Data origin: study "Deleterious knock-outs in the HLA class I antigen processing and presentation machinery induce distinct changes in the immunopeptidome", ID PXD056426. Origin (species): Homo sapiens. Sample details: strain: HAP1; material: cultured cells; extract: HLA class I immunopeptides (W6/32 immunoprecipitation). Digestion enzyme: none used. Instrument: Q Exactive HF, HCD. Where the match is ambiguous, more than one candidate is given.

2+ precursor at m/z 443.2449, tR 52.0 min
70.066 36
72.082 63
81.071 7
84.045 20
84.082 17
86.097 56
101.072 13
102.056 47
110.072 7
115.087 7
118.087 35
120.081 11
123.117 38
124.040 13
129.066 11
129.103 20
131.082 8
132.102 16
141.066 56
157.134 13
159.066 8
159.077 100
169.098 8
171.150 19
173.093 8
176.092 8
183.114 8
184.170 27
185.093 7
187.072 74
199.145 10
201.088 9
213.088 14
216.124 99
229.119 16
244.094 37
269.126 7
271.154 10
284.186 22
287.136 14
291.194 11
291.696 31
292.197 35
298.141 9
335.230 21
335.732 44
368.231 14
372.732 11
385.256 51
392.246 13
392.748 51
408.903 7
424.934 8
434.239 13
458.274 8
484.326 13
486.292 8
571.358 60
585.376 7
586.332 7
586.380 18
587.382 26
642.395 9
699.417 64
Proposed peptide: GEGASVPRL, 99%
Elemental formula: C37H64N12O13 | Monoisotopic mass: 884.4716 Da | Bonds covered: 6 of 8 | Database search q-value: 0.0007 | Protein match: TATA box-binding protein-associated factor RNA polymerase I subunit C (TAF1C, Q15572) | Location: 521-529 | Organism: Homo sapiens
Peak labels: 70.066: imm P; 72.082: imm V; 84.045: imm E-H2O; 86.097: imm L/I; 102.056: imm E; 132.102: y1; 159.077: a2; 187.072: b2; 244.094: b3; 368.231: y3-NH3; 385.256: y3; 434.239: p-H2O(2+); 484.326: y4; 571.358: y5; 642.395: y6; 699.417: y7